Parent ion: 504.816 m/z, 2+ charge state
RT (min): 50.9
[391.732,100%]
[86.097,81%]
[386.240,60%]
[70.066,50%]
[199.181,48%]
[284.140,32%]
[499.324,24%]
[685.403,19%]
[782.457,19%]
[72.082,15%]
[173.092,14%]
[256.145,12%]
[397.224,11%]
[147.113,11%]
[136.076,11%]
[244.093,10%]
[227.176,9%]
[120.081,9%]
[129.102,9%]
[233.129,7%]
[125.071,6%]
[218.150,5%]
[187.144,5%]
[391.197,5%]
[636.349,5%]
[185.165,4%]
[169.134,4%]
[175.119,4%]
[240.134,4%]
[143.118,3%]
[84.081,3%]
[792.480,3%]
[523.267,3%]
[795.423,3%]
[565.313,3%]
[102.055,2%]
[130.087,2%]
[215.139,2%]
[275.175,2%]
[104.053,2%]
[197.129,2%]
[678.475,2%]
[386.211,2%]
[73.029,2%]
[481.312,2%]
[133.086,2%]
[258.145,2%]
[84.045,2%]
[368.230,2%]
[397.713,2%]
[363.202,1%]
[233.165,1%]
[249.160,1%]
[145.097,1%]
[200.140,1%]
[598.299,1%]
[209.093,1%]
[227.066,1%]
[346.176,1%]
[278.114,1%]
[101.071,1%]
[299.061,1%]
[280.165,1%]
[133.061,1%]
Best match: LIPWIPAAK, confident, 99%
Elemental formula: C51H81N11O10
Theoretical neutral mass: 1007.6168 Da
Bonds covered: 6 of 8
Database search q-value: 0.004
Taxon: Synechocystis sp.
Precursor neutral mass: 1007.617 Da
Specificity: one end was not made by the enzyme
Order not fixed by the main ion series: P6-A7
Annotated peaks: 147.113 y1 +K | 218.150 y2 +A | 386.240 y4 +PA | 499.324 y5 +I | 685.403 y6 +W | 782.457 y7 +P | 391.732 y7++ | 227.176 b2 +LI | 129.102 y1-H2O | 130.087 y1-NH3 | 200.140 y2-H2O | 368.230 y4-H2O | 199.181 a2 | 240.134 PAA internal | 256.145 PW-CO internal | 284.140 PW internal | 397.224 IPW internal | 565.313 PWIPA internal | 636.349 PWIPAA internal | 70.066 P immonium | 84.081 K-NH3 immonium | 86.097 L/I immonium

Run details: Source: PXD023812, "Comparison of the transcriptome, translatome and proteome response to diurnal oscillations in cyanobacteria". The biological source of the sample is Synechocystis sp. PCC 6803 substr. GT-I. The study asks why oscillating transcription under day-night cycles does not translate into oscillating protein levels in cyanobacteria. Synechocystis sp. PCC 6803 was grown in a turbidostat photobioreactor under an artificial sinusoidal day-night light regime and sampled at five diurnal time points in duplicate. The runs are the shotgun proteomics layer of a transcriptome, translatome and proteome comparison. Sample details: strain: PCC 6803 substrain GT-I; material: cells; medium: BG-11; setting: turbidostat photobioreactor, artificial day-night light regime, 7% CO2. Enzyme used for proteolysis: trypsin. Setup: Q Exactive HF, HCD.